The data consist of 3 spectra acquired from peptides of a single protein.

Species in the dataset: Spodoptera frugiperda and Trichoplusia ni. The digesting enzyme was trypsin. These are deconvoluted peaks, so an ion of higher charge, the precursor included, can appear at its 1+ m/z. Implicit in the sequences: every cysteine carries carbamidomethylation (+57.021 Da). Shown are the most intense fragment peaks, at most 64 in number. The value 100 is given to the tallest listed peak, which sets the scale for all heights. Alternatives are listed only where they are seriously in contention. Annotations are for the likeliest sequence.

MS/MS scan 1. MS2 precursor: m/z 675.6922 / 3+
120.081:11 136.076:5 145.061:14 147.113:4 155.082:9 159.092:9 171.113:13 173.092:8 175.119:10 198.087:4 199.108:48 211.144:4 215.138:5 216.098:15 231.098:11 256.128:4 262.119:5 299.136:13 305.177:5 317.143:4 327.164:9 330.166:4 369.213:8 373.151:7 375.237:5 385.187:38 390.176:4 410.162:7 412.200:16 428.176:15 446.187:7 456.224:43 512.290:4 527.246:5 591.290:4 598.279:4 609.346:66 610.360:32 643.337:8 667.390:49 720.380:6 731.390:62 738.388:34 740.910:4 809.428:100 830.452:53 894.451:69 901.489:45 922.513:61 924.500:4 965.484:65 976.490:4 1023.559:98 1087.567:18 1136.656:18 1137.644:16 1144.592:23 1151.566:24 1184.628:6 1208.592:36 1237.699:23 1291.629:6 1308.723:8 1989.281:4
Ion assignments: {"175.12": "y1 +R", "375.24": "y3 +SI", "512.29": "y4 +H", "609.35": "y5 +P", "305.18": "y5^2", "738.39": "y6 +E", "809.43": "y7 +A", "922.51": "y8 +I", "1023.56": "y9 +T", "1136.66": "y10 +L", "1237.70": "y11 +T", "1308.72": "y12 +A", "740.91": "y14^2 +AT", "145.06": "b2 +SG", "216.10": "b3 +A", "317.14": "b4 +T", "446.19": "b5 +E", "720.38": "y6-H2O", "198.09": "b3-H2O", "299.14": "b4-H2O", "428.18": "b5-H2O", "527.25": "b6-H2O", "598.28": "b7-H2O", "330.17": "int TEV"}
Match: SGATEVATATLTIAEPHSIR, secure

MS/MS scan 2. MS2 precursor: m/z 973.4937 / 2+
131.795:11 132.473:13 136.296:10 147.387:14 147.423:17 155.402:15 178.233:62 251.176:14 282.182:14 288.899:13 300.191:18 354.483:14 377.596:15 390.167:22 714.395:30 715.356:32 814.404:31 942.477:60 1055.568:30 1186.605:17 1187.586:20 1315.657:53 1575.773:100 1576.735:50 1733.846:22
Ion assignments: {"715.36": "y7", "814.40": "y8 +V", "942.48": "y9 +Q", "1055.57": "y10 +L", "1186.61": "y11 +M", "1315.66": "y12 +E", "1575.77": "y14 +PY", "1733.85": "y16 +SA", "300.19": "b3 +VLS", "282.18": "b3-H2O", "390.17": "int PYE"}
Match: VLSAPYEMLQVSSTGHAR, secure

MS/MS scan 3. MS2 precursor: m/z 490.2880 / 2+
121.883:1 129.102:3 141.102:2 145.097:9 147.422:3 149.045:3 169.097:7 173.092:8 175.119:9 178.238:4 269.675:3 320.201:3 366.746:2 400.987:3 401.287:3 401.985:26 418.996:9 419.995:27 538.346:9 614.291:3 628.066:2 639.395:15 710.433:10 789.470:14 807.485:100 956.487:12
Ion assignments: {"175.12": "y1 +R", "401.29": "y3 +LL", "538.35": "y4 +H", "269.68": "y4^2", "639.40": "y5 +T", "320.20": "y5^2", "710.43": "y6 +A", "807.49": "y7 +P", "173.09": "b2 +AT", "789.47": "y7-H2O", "145.10": "a2", "141.10": "int PA-CO", "169.10": "int PA"}
Match: ATPATHLLR, secure

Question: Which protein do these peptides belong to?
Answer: Nuclear pore membrane glycoprotein 210 (LOC113491631, A0A7E5V897, Trichoplusia ni).